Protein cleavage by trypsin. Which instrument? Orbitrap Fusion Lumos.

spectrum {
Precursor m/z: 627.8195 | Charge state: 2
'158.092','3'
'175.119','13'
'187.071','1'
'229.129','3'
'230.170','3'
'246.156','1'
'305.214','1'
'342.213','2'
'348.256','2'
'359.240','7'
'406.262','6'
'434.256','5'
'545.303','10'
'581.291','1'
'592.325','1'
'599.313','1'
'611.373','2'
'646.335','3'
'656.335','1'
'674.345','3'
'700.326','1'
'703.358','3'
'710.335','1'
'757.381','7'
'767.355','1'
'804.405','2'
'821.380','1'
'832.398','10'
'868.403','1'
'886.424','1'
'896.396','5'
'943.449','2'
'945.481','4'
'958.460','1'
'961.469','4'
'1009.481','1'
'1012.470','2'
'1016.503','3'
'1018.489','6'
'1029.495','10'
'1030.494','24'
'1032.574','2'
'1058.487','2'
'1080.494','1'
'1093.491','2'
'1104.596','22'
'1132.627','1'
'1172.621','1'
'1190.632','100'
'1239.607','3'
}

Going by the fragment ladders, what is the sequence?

The precursor ion (m/z 627.8195, charge 2+) has a neutral mass of 1253.624 Da.

From the C-terminus, the y series, with water plus one proton (19.018) as its origin:
y1 175.119: +156.101 = R
y2 246.156: +71.037 = A
y3 359.240: +113.084 = L/I
y ion 545.303: +186.063 = a gap that could be W, or A + D, or E + G
y ion 674.345: +129.042 = E
y ion 821.380: +147.035 = M(+15.99)
Step from the last y ion to MH+: 433.25 = E with the terminal +304.21

Here is the b series, read from the N-terminus and starting from a proton (1.007):
b1 434.256: +433.249 = E with the terminal +304.21
b2 581.291: +147.035 = M(+15.99)
b3 710.335: +129.044 = E
b4 767.355: +57.020 = G
b5 896.396: +129.041 = E
b6 1009.481: +113.085 = L/I
What remains between the final b ion and the whole peptide (MH+, less water)? 227.14 = a gap that could be A + R, or L/I + N, or Q + V

Result: (+304.21)-EM(+15.99)EGELAR, 1253.625 Da (calculated). The masses do not tell L from I, so that choice is not read from the ladders.

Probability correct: 99%
Peaks accounted for:
- y1-17, 158.092
- y1, 175.119
- y2-17, 229.129
- y2, 246.156
- intact tag, 305.214
- y3-17, 342.213
- y3, 359.240
- a1, 406.262
- b1, 434.256
- y5, 545.303
- b2, 581.291
- b3-64, 646.335
- y6-18, 656.335
- y6, 674.345
- b4-64, 703.358
- b3, 710.335
- y7-64, 757.381
- b4, 767.355
- y7, 821.380
- b5-64, 832.398
- a5, 868.403
- b5, 896.396
- b6-64, 945.481
- b6, 1009.481